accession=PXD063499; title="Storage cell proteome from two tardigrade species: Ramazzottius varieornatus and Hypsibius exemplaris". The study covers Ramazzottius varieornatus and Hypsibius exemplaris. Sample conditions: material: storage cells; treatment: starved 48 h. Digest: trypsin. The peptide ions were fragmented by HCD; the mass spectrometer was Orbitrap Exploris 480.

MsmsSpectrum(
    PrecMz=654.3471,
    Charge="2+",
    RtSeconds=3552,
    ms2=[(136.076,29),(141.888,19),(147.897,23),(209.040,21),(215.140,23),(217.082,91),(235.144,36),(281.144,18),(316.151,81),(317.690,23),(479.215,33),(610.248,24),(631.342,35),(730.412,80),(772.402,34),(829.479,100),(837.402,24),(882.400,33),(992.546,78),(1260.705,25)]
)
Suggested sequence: TDVYVVEQQVK (prob. 99%)
Theoretical neutral mass: 1306.6769 Da; Precursor mass error: +2.1 ppm; Intensity explained: 63%; Bonds covered: 5 of 10; Source protein: Uncharacterized protein (BV898_18301, A0A9X6NH40); Residues: 8-18; Organism: Hypsibius exemplaris; Neutral mass: 1306.680 Da
Peak labels: 829.479 y(7); 217.082 b(2); 316.151 b(3); 730.412 y(6); 992.546 y(8); 631.342 y(5); 479.215 b(4); 136.076 immonium Y